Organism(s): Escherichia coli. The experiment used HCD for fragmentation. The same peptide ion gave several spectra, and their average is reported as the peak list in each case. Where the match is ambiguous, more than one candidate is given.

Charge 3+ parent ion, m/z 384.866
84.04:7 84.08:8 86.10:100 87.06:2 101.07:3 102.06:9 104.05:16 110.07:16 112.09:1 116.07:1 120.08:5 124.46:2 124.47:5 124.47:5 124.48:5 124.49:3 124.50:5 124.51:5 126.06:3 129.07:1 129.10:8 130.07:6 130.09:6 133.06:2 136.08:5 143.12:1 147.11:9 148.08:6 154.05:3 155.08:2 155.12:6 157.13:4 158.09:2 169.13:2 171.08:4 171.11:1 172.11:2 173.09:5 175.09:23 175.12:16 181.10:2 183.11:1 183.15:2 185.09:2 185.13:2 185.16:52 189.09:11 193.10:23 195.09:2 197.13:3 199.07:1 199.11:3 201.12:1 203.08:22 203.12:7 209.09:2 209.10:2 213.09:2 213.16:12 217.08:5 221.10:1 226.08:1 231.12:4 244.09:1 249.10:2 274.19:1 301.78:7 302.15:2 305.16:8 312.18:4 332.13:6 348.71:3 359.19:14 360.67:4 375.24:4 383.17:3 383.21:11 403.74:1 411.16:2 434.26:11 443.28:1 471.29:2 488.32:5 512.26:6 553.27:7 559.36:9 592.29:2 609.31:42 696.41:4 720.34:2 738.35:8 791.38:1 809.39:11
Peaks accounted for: 175.12 y1+, 312.18 y2+, 383.21 y3+, 512.26 y4+, 609.31 y5+, 305.16 y5++, 738.35 y6+, 809.39 y7+, 213.16 b2+, 158.09 y1-NH3+, 592.29 y5-NH3+, 720.34 y6-H2O+, 360.67 y6-H2O++, 791.38 y7-H2O+, 185.16 a2+, 175.09 internal MA-CO, 203.08 internal MA, 203.12 internal VM-CO, 209.10 internal AH, 231.12 internal VM, 302.15 internal VMA, 332.13 internal MAE, 84.04 E-H2O immonium, 86.10 L/I immonium, 102.06 E immonium, 104.05 M immonium, 110.07 H immonium, 112.09 R-NH3 immonium
Possible peptides:
1. LVMAEPEAHR | very strong
Explained intensity: 59% | Cleavages seen: 8 of 9 | Taxon: Escherichia coli | Stretches of unproven order: L1-V2